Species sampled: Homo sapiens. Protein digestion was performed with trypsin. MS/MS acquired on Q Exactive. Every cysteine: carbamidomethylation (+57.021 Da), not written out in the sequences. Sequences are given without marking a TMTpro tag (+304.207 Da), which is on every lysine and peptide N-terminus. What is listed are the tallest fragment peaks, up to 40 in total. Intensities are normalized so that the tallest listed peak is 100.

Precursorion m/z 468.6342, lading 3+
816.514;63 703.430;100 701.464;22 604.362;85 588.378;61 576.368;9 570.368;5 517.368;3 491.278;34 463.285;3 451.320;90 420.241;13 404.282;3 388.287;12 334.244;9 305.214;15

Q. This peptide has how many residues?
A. The peptide has 7 residues.

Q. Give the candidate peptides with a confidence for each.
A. DALVLHK [0.99]

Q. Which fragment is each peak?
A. [(305.214, "intact tag"), (420.241, "b1"), (451.320, "y1"), (463.285, "a2"), (491.278, "b2"), (570.368, "y2-H2O"), (576.368, "a3"), (588.378, "y2"), (604.362, "b3"), (701.464, "y3"), (703.430, "b4"), (816.514, "b5")]

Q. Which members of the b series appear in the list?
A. b1, b2, b3, b4 and b5.

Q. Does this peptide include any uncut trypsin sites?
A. No.

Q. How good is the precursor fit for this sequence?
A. The expected m/z is 468.6337, making the error +1.0 ppm.

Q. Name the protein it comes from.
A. Protein polybromo-1 (PBRM1, Q86U86), residues 748 to 754.